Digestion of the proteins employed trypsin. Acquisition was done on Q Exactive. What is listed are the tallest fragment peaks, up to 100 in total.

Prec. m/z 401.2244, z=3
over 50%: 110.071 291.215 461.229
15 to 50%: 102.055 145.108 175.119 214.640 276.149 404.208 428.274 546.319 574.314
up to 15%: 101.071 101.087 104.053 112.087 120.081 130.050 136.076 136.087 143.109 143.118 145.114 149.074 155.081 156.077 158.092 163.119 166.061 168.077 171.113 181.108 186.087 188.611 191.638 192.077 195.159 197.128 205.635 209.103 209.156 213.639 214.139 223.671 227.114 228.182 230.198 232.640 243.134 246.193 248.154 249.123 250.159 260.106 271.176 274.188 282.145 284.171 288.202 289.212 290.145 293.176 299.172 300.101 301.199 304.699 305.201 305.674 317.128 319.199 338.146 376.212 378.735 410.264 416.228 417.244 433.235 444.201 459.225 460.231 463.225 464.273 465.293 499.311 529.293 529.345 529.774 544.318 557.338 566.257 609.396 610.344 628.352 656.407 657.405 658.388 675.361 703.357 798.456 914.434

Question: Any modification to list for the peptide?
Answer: Yes, an iTRAQ 4-plex tag on the N-terminus and an iTRAQ 4-plex tag on K8.

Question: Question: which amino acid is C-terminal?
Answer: Lysine, symbol K.

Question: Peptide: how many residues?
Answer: The peptide is 8 residues long.

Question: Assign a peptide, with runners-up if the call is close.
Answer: [+144.1021]-MQGLEAHK[+144.1021], probability 0.99

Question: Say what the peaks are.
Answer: 291.215: y1, 461.229: b3, 110.071: immonium H, 214.640: y2++, 428.274: y2, 145.108: whole tag, 546.319: a4, 574.314: b4, 276.149: b1, 102.055: immonium E, 404.208: b2, 499.311: y3, 703.357: b5, 209.103: int(AH), 248.154: a1, 158.092: int(QG-CO), 250.159: y3++, 610.344: y4-H2O, 181.108: int(AH-CO), 104.053: immonium M, 410.264: y2-H2O, 628.352: y4, 305.674: y4-H2O++, 143.118: int(GL-CO), 101.071: immonium Q, 376.212: a2, 675.361: a5, 338.146: int(EAH), 299.172: int(QGL), 186.087: int(QG), 444.201: b3-NH3, 798.456: y6, 171.113: int(GL), 274.188: y1-NH3, 433.235: a3, 243.134: int(LE)

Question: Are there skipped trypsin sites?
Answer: No.

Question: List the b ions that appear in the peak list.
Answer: b1, b2, b3, b4 and b5.

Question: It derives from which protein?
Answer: Tricarboxylate transport protein, mitochondrial (Slc25a1, Q8JZU2), residues 248 to 255.

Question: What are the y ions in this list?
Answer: y1, y2, y3, y4 and y6.